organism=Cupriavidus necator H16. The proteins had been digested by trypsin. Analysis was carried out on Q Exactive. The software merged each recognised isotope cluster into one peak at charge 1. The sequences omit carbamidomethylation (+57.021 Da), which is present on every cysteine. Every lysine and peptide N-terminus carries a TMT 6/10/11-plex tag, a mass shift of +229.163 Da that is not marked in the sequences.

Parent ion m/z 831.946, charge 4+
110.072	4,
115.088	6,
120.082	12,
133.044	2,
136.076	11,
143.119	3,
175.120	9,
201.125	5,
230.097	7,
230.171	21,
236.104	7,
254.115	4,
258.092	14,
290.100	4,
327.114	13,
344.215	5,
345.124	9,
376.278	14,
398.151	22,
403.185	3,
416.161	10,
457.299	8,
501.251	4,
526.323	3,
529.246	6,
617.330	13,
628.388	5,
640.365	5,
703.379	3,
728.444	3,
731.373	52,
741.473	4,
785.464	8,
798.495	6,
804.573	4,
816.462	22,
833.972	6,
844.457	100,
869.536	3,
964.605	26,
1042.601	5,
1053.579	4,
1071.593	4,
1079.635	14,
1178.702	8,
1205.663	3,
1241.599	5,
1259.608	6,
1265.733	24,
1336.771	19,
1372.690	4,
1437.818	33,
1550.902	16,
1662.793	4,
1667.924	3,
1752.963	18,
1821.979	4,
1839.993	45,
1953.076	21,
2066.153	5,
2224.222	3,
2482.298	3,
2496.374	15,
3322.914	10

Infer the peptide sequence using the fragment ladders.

The precursor m/z of 831.946 at charge 4+ translates to a neutral mass of 3323.755 Da.

y ions: C-terminus first, starting mass water plus a proton (19.018):
y1 376.278: +357.260 = K(+229.16)
y3 804.573: +428.295 = maybe A + K(+229.16); order not shown
y4 964.605: +160.032 = C(+57.02)
y5 1079.635: +115.030 = a mass that would fit D
y6 1178.702: +99.067 = V
y7 1265.733: +87.031 = S
y8 1336.771: +71.038 = A
y9 1437.818: +101.047 = T
y10 1550.902: +113.084 = L/I
y12 1752.963: +202.061 = maybe A + M, or D + S; order not shown
y13 1839.993: +87.030 = S
y14 1953.076: +113.083 = L/I
y15 2066.153: +113.077 = L/I
y17 2224.222: +158.069 = maybe A + S, or G + T; order not shown
MH+ - last y ion: 1100.54 = residues not identified by this step

The b series is read from the N-terminus and starts from a proton (1.007):
b1 344.215: +343.208 = N with the terminal +229.16
b2 457.299: +113.084 = L/I
b3 617.330: +160.031 = C(+57.02)
b4 731.373: +114.043 = N
b5 844.457: +113.084 = L/I
b? 1259.608: +415.151 = residues not identified by this step
b? 1372.690: +113.082 = L/I

Between the cleavages of b 844.457 and y 2224.222, by the precursor mass: 257.09 = maybe C(+57.02) + P, or E + Q; order not shown

Putting the steps together: NLCNL{257.09}{158.069}LLS{202.061}LTASV{115.030}C{428.295}K. This is not a full sequence. Leu and Ile weigh the same, so both are written L.

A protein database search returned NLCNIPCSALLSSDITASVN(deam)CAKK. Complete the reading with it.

257.09 = PC(cam) (calculated 257.083)
158.069 = SA (calculated 158.069)
202.061 = SD (calculated 202.059)
115.030 = N(deam) (calculated 115.027)
428.295 = AK(tmt) (calculated 428.295)
Its calculated mass is 3323.750 Da, and the precursor gives 3323.755.

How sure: 99%
Peak labels:
844.46	b5
731.37	b4
1839.99	y13
1437.82	y9
964.61	y4
1265.73	y7
816.46	a5
230.17	tag ion
1953.08	y14
1336.77	y8
1752.96	y12
1550.90	y10
1079.64	y5
258.09	internal PC
376.28	y1
327.11	internal PCS-H2O
617.33	b3
416.16	internal PCSA
345.12	internal PCS
457.30	b2
1178.70	y6
230.10	internal PC-CO
1259.61	b9
529.25	internal PCSAL
2066.15	y15
201.13	internal LS
344.22	b1
1241.60	b9-H2O
804.57	y3
1821.98	y13-H2O
1372.69	b10
290.10	internal SSD
501.25	internal LCNI
2224.22	y17
403.19	internal LSSD
703.38	a4
133.04	Imm-C(cam)